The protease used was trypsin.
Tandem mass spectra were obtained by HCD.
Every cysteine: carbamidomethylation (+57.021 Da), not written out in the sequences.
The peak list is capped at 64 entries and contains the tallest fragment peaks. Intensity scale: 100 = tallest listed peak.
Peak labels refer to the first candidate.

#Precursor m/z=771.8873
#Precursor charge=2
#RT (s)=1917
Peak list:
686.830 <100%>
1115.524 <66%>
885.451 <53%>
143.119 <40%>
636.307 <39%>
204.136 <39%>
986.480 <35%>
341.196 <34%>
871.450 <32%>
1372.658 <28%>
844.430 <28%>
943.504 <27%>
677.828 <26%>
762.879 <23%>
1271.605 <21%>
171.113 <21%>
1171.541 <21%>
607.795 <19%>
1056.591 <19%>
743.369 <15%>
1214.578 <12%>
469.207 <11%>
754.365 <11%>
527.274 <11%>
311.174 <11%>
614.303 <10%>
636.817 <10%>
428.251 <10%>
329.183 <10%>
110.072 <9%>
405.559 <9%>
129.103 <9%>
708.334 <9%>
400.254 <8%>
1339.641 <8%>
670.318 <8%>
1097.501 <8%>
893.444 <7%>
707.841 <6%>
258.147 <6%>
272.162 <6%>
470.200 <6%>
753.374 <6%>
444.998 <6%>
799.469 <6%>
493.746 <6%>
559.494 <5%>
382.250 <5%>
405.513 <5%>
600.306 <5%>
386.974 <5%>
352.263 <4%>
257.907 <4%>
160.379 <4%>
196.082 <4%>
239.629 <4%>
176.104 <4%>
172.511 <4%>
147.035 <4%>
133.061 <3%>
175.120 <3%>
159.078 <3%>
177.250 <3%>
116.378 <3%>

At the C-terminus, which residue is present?
Lysine (K)

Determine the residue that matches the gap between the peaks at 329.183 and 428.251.
A gap of 99.068 fits valine (V), residue mass 99.068.

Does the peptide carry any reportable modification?
Nope.

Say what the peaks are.
110.072 → Imm-H
129.103 → y1-H2O
143.119 → a2
159.078 → int. TG
171.113 → b2
204.136 → y2
258.147 → int. KE
272.162 → b3
311.174 → b4-H2O
329.183 → b4
341.196 → y3
400.254 → a5
428.251 → b5
493.746 → y8^2
527.274 → y4
607.795 → y10^2
614.303 → y5
636.307 → y11^2
670.318 → b12^2
677.828 → y12-H2O^2
686.830 → y12^2
743.369 → y13^2
762.879 → prec-H2O^2
871.450 → y7
986.480 → y8
1097.501 → y9-H2O
1115.524 → y9
1214.578 → y10
1271.605 → y11
1339.641 → b12
1372.658 → y12

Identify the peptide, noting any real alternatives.
GITGVEDKESWHGK (prob. 0.99)